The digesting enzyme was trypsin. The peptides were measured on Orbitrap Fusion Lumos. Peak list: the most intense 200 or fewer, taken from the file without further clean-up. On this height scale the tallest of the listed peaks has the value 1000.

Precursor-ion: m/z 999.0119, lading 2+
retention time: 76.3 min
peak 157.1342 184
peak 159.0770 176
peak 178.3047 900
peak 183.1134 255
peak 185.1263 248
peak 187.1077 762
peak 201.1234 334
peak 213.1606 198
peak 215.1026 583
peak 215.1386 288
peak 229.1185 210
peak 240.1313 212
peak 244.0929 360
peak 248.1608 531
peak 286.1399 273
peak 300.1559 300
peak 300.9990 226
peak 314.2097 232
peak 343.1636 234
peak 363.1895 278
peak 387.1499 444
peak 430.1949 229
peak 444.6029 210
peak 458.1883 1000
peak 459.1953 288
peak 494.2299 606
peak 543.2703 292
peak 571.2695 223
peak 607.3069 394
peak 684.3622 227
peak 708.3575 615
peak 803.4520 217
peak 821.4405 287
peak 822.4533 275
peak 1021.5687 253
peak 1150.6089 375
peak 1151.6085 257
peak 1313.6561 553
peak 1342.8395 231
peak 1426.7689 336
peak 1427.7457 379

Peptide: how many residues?
Length: 18 residues.

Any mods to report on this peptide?
Yes, namely deamidation on N1 and deamidation on N4.

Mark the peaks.
248.16 [y(2)]; 363.19 [y(3)]; 494.23 [y(4)]; 607.31 [y(5)]; 708.36 [y(6)]; 821.44 [y(7)]; 1021.57 [y(9)]; 1150.61 [y(10)]; 1313.66 [y(11)]; 1426.77 [y(12)]; 215.10 [b(2)]; 387.15 [b(4)]; 458.19 [b(5)]; 571.27 [b(6)]; 684.36 [b(7)]; 187.11 [a(2)]; 430.19 [a(5)]; 183.11 [internal TV-H2O]; 201.12 [internal TV]; 213.16 [internal VL]; 215.14 [internal LT]; 244.09 [internal GN[Deamidated]A]; 300.16 [internal N[Deamidated]AI]; 314.21 [internal TVL]; 343.16 [internal VGN[Deamidated]A]; 459.20 [b(5) iso1]; 1151.61 [y(10) iso1]

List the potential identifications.
  N[Deamidated]VGN[Deamidated]AILYETVLTIMDTK - 98%

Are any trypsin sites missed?
Zero.